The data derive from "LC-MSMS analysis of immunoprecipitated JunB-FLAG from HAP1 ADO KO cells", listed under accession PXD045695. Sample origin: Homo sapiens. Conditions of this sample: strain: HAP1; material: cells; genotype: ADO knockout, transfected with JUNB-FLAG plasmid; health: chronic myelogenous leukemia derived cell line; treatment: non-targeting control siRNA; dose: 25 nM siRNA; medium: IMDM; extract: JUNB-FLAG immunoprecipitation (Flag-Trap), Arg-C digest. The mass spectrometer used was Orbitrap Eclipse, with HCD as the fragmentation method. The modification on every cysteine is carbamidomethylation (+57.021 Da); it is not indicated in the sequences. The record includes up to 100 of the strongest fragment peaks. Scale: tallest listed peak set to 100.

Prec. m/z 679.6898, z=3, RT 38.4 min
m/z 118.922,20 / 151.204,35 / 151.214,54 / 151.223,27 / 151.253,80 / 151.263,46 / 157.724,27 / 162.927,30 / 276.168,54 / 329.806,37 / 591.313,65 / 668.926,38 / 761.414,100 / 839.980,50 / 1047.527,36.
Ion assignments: y7 = 761.414; y5 = 591.313; y2 = 276.168; y16 2+ = 839.980; b10 = 1047.527
Putative IDs: {"TPCPRPPLAGTQGLVTDTR": 0.90}
Modified residues: only the fixed ones
Molecular formula: C86H145N27O28S
Precursor error: +0.1 ppm
Intensity explained: 44%
Bond coverage: 5 of 18
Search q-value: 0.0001
Source protein: Protein Shroom3 (SHROOM3, Q8TF72)
Position in protein: 1329-1347
Species: Homo sapiens
Order not fixed by the main ion series: T1-C3, P4-G10, T11-Q12, G13-L14, V15-D17, T18-R19